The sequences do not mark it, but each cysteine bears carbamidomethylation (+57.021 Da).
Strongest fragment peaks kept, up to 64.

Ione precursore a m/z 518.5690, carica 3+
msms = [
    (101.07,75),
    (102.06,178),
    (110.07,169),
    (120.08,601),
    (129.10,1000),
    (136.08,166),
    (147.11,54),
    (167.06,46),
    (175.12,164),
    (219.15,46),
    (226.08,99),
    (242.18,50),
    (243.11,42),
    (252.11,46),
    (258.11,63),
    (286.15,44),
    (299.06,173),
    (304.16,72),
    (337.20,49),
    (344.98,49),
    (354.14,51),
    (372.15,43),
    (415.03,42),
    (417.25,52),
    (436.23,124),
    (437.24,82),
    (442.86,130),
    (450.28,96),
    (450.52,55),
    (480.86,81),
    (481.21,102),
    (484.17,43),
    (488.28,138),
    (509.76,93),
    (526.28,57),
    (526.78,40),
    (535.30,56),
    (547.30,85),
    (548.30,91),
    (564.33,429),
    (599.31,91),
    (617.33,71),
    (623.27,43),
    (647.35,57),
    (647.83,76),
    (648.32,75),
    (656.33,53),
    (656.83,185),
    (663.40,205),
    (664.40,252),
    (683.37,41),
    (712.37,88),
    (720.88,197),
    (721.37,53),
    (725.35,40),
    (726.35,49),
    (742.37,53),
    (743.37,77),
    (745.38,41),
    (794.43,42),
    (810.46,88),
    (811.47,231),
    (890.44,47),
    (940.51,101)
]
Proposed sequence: IGGHGAEYGAEALER and an aluminium ion in place of three protons (+23.958 Da), position not fixed by the fragments (toss-up)
Annotated peaks: 175.12 [y1] | 304.16 [y2] | 417.25 [y3] | 488.28 [y4] | 617.33 [y5] | 745.38 [y7] | 442.86 [y12³⁺] | 286.15 [y2-H2O] | 599.31 [y5-H2O] | 890.44 [y8-H2O] | 102.06 [immonium E] | 110.07 [immonium H] | 136.08 [immonium Y]

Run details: Sample species: Mus musculus. Label-free quantitative proteomics of integral membrane fractions from brain and other organs of adult wild-type mice, used to compare the abundance of calcium transport systems (PMCA, NCX, SERCA) across tissues. There is one run per tissue. Experimental condition: genotype: wild type; material: heart; extract: integral membrane fraction (carbonate-extracted); time: adult. Cleaved with trypsin.